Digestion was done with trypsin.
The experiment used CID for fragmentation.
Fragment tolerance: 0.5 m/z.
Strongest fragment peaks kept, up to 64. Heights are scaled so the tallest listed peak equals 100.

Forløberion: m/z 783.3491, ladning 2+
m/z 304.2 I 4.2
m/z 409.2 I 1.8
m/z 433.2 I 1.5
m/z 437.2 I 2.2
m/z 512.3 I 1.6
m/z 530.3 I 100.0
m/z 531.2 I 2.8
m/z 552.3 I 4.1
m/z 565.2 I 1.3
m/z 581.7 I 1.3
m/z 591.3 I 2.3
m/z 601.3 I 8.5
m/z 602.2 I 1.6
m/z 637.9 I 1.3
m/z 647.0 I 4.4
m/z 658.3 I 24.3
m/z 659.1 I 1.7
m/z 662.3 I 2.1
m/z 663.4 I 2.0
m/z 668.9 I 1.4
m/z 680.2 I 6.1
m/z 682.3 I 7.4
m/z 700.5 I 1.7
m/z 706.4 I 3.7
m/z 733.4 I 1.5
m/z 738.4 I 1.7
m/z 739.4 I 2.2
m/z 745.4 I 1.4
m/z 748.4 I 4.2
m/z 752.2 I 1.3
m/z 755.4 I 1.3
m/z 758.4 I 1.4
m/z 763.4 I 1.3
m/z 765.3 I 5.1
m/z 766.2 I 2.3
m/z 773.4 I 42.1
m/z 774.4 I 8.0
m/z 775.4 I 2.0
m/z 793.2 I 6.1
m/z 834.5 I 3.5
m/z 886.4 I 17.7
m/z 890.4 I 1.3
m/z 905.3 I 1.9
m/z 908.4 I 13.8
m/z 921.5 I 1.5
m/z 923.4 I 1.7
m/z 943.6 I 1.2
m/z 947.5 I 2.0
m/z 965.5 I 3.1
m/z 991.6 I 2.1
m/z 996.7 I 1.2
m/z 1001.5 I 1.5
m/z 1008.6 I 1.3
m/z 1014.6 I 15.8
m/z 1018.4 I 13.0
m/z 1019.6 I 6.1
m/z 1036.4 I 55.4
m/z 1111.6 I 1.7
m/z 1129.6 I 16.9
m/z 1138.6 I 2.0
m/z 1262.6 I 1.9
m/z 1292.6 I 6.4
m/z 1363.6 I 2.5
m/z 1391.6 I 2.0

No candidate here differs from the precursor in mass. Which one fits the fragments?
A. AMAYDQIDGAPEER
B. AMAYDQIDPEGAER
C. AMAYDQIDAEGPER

Candidate A. Matched b and y ions per candidate: 23 for A, 18 for B and 18 for C.

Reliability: confident, 99%
Fragment matches:
y4+: 530.3
b10+: 1036.4
y7+: 773.4
y6+: 658.3
y8+: 886.4
y10+: 1129.6
y9+: 1014.6
b8+: 908.4
b10-H2O+: 1018.4
y5+: 601.3
y12++: 682.3
y11+: 1292.6
b6+: 680.2
a7+: 765.3
y11++: 647.0
y2+: 304.2
b5+: 552.3
b9+: 965.5
y4+ iso1: 531.2
b4+: 437.2
b6-H2O+: 662.3
b13+: 1391.6
b12+: 1262.6
y6+ iso1: 659.1
y5+ iso1: 602.2
y3+: 433.2